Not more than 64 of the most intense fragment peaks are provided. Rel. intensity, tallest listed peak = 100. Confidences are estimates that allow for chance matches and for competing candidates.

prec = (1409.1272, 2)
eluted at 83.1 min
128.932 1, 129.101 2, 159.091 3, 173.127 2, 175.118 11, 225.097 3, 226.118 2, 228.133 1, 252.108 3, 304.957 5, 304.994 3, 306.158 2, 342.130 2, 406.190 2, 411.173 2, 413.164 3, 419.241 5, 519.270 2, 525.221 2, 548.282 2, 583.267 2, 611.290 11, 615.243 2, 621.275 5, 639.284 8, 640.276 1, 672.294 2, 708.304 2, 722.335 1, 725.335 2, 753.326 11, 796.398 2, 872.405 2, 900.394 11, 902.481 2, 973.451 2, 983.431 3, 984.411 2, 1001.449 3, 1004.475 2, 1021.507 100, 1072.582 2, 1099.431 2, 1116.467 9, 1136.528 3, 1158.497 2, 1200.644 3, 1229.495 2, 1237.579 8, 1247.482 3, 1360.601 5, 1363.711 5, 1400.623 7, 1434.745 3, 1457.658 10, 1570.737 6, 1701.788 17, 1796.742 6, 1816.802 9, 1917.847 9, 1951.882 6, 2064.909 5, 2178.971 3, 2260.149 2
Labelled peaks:
175.118 y1 +R
306.158 y2 +M
419.241 y3 +L
548.282 y4 +E
796.398 y6 +FT
1021.507 y8 +PQ
1136.528 y9 +D
1237.579 y10 +T
1457.658 y12 +GY
1570.737 y13 +L
1701.788 y14 +M
1816.802 y15 +N[Deamidated]
1917.847 y16 +T
2064.909 y17 +F
2178.971 y18 +N
639.284 b5
753.326 b6 +N
900.394 b7 +F
1001.449 b8 +T
1116.467 b9 +N[Deamidated]
1360.601 b11 +ML
1796.742 b15
1004.475 y8-NH3
621.275 b5-H2O
983.431 b8-H2O
984.411 b8-NH3
1099.431 b9-NH3
1229.495 b10-H2O
611.290 a5
725.335 a6
973.451 a8
1400.623 p-NH3(2+)
225.097 SH internal
226.118 PQ internal
252.108 HN internal
411.173 WSH internal
159.091 immonium W
Candidate peptides: {"LDWSHNFTN[Deamidated]MLGYTDPQFTELMR": "almost certain"}
Molecular formula: C126H181N31O39S2; Monoisotopic mass: 2816.2574 Da; Precursor mass error: -6.2 ppm; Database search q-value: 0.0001; Measured neutral mass: 2816.240 Da

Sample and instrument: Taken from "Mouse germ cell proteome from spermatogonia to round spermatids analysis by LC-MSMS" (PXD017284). Sample origin: Mus musculus. Experimental condition: material: male germ cells; fraction: fraction 3. Proteins were cut into peptides with trypsin. Which instrument and fragmentation? Q Exactive HF and HCD.